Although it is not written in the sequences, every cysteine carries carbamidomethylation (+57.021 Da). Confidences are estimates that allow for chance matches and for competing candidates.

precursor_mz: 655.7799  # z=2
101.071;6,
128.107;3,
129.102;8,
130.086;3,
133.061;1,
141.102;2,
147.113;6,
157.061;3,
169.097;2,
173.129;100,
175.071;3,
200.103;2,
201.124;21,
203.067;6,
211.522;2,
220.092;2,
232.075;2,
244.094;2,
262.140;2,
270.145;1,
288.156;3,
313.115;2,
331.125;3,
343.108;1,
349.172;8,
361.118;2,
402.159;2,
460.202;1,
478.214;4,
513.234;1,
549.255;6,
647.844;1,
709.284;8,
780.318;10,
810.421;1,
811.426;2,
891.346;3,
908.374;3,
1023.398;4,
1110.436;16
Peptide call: SLSDQACAESDK [99%]
PTMs: only the fixed ones
Chemical formula: C50H83N15O24S
Explained intensity: 92%
Bonds covered: 10 of 11
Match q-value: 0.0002
Measured neutral mass: 1309.545 Da
Fragment annotation: 101.071 imm. Q | 129.102 y1-18 | 130.086 y1-17 | 147.113 y1 | 173.129 a2 | 175.071 SD-28 internal | 200.103 QA internal | 201.124 b2 | 203.067 SD internal | 232.075 AC internal | 244.094 DQ internal | 262.140 y2 | 270.145 b3-18 | 288.156 b3 | 313.115 SDQ-18 internal | 331.125 SDQ internal | 343.108 CAE-18 internal | 349.172 y3 | 361.118 CAE internal | 402.159 SDQA internal | 460.202 y4-18 | 478.214 y4 | 513.234 b5-18 | 549.255 y5 | 709.284 y6 | 780.318 y7 | 891.346 y8-17 | 908.374 y8 | 1023.398 y9 | 1110.436 y10

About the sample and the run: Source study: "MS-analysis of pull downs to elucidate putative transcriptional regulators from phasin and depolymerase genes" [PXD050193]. Source species: Cupriavidus necator H16. Sample details: strain: Re2058/pCB113 (derived from H16); material: promoter pull-down eluate from crude protein extract; medium: mineral salts medium with canola oil and urea; treatment: promoter DNA pull-down. The digest was prepared with trypsin. Mass spectrometer: Q Exactive HF. Processing: isotope clusters collapsed and converted to charge 1; other peaks left as measured.